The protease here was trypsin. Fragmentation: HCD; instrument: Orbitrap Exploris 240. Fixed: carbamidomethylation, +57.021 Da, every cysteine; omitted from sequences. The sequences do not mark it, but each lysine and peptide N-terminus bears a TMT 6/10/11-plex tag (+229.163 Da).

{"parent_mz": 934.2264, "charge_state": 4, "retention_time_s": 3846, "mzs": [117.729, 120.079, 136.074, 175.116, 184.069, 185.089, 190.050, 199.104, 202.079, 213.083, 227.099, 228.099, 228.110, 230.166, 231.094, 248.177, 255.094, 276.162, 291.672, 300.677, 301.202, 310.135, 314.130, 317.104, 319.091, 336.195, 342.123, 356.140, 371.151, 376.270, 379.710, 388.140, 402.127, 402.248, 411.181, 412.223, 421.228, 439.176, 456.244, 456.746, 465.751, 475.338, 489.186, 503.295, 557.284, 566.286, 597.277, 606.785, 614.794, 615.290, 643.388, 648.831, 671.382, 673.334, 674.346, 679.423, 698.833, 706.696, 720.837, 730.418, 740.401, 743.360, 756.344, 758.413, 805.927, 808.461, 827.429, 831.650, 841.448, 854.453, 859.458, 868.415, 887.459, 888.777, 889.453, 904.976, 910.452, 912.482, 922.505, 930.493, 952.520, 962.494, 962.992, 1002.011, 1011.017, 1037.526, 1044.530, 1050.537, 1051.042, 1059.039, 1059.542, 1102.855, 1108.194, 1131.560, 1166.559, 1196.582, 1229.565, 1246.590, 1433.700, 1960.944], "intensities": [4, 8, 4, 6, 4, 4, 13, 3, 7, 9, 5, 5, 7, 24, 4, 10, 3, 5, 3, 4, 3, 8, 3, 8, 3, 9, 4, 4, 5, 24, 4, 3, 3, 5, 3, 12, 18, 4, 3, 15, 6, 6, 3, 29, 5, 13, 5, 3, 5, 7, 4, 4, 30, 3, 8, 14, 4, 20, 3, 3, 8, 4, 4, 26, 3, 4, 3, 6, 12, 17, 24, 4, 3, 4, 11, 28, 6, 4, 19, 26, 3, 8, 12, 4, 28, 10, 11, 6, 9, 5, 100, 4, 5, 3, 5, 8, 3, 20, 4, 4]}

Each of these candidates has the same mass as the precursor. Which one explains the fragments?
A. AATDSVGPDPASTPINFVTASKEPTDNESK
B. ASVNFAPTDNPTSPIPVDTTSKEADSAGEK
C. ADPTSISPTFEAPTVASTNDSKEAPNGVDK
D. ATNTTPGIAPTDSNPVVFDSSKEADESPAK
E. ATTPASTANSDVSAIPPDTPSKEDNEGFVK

It's E: ATTPASTANSDVSAIPPDTPSKEDNEGFVK.

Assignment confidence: 0.99
Peak assignments: 1059.542 (y15++) | 671.382 (b5) | 503.295 (b3) | 904.976 (y12++) | 1011.017 (y14++) | 930.493 (b8) | 758.413 (b6) | 376.270 (y1) | 230.166 (whole tag) | 859.458 (b7) | 706.696 (y15+++) | 1246.590 (b11) | 922.505 (y6) | 854.453 (y11++) | 679.423 (y4) | 962.992 (y13++ isotope) | 841.448 (b7-H2O) | 1044.530 (b9) | 1037.526 (y7) | 213.083 (int. PD) | 1051.042 (y15-H2O++ isotope) | 317.104 (int. NSD) | 674.346 (y14+++) | 962.494 (y13++) | 310.135 (int. PPD) | 740.401 (b6-H2O) | 120.079 (immonium F) | 202.079 (int. NS) | 475.338 (y2) | 1050.537 (y15-H2O++) | 402.248 (b2) | 185.089 (int. PS) | 808.461 (y5) | 184.069 (int. NS-H2O) | 912.482 (b8-H2O) | 643.388 (a5) | 1002.011 (y14-H2O++) | 1131.560 (b10) | 199.104 (int. TP) | 314.130 (int. PDT) | 730.418 (a6) | 301.202 (b1) | 388.140 (int. ANSD) | 411.181 (int. PPDT) | 1229.565 (b11-NH3) | 805.927 (y10++)